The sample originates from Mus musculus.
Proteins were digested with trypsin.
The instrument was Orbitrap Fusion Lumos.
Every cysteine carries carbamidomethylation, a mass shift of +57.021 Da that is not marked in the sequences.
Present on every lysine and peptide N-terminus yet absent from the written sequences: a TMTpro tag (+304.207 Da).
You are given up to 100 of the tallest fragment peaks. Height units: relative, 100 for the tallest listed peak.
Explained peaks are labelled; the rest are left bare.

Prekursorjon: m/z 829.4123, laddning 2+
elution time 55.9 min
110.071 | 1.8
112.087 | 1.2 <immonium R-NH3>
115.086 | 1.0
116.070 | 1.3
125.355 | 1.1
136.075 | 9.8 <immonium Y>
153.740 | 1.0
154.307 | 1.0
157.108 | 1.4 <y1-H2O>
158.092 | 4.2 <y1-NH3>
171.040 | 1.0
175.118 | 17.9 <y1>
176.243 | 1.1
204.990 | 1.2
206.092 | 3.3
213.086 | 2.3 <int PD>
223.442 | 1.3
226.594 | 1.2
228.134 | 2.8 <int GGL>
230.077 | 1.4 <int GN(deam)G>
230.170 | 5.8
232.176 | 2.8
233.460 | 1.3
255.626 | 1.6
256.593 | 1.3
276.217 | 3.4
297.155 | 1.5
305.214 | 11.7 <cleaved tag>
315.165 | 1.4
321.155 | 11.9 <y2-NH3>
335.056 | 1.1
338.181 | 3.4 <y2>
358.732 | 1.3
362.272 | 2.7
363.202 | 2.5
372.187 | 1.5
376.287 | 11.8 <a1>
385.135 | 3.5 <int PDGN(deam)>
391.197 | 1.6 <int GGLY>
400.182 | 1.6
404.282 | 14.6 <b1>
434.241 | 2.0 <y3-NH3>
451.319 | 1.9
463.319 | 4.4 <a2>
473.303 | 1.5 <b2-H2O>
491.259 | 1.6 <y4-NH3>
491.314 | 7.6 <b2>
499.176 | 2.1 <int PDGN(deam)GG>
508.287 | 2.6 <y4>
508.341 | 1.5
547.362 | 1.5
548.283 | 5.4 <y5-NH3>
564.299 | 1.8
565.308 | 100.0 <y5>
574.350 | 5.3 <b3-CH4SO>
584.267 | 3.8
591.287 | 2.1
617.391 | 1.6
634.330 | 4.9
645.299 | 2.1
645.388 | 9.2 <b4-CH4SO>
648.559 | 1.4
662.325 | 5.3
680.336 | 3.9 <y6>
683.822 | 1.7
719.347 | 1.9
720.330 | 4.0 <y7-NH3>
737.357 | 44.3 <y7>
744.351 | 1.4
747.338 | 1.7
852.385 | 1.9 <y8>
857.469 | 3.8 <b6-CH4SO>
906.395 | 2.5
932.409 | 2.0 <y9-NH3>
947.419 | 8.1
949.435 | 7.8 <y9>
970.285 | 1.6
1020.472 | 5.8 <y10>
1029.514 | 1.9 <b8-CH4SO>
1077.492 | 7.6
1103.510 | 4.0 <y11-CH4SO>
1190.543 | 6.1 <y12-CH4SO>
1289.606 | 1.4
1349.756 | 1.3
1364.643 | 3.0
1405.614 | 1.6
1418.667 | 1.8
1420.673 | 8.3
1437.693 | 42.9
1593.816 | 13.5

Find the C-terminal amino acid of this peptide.
Arginine [R].

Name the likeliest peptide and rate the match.
* VSM(ox)APDGN(deam)GGLYR - 99%

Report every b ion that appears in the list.
b1 and b2.

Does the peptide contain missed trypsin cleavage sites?
No, none.